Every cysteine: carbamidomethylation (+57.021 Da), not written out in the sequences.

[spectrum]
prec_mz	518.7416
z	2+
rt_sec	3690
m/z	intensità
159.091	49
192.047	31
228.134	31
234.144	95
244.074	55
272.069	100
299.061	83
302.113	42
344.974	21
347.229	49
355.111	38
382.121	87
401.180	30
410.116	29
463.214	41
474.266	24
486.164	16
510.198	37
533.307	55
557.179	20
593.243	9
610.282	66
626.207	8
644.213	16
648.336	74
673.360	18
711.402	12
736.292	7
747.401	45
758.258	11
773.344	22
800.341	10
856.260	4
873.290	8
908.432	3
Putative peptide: ECVDWLSK
Match probability: 99%
Alternatives: n/a
Formula: C45H69N11O15S; Precursor mass error: -0.9 ppm; Bonds covered: 5 of 7; Observed mass: 1035.469 Da; Order taken from the database: E1-C2, S7-K8
Peaks accounted for:
y2 234.144
y3 347.229
y4 533.307
y5 648.336
y6 747.401
b2-H2O 272.069
b4-H2O 486.164
int. VDW 401.180
imm. W 159.091

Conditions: Sample organism: Salmo salar. Sample conditions: material: blood plasma. Protein digestion was performed with trypsin. The mass spectrometer was Q Exactive.